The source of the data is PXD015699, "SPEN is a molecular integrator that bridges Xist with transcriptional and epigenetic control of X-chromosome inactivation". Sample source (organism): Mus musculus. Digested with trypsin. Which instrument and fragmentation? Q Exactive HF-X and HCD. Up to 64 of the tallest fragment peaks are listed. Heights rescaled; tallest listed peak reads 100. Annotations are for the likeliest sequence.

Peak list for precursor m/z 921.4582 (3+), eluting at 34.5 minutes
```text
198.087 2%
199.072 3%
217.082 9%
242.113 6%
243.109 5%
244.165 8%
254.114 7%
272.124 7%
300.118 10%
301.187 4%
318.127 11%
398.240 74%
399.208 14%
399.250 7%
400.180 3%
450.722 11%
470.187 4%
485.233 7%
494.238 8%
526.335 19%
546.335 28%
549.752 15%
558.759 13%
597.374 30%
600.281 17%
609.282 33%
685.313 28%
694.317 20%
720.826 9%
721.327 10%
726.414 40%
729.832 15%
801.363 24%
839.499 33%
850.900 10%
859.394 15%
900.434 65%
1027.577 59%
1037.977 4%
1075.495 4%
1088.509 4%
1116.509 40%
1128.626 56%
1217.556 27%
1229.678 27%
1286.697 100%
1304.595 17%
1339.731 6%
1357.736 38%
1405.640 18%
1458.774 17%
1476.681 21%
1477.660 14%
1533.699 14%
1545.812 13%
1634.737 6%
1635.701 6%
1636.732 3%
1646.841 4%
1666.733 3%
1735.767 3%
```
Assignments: {"y2": 244.165, "y3": 301.187, "y4": 398.240, "y5": 526.335, "y6": 597.374, "y7": 726.414, "y8": 839.499, "y10": 1027.577, "y11": 1128.626, "y12": 1229.678, "y13": 1286.697, "y14": 1357.736, "y15": 1458.774, "y16": 1545.812, "b2": 243.109, "b3": 399.208, "b7": 801.363, "b8": 900.434, "b8 2+": 450.722, "b9 2+": 494.238, "b10": 1116.509, "b10 2+": 558.759, "b11": 1217.556, "b11 2+": 609.282, "b12": 1304.595, "b13": 1405.640, "b14": 1476.681, "b15": 1533.699, "b16": 1634.737, "y14-H2O": 1339.731, "b9-H2O 2+": 485.233, "b10-H2O 2+": 549.752, "b11-H2O 2+": 600.281, "b13-H2O 2+": 694.317, "b14-H2O 2+": 729.832, "b17-H2O 2+": 859.394, "a10": 1088.509, "internal SE-H2O": 199.072, "internal SE": 217.082, "internal PSS-H2O": 254.114, "internal PSS": 272.124, "internal SET-H2O": 300.118, "internal SET": 318.127}
Peptide candidates:
  NQRPSSMVSETSTAGTTSTLEAKPGPK 99%
Formula: C113H192N34O44S
Matched intensity: 87%
Bond coverage: 20 of 26
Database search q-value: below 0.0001
Protein match: Pleckstrin homology domain-containing family A member 7 (Plekha7, Q3UIL6)
Observed mass: 2761.353 Da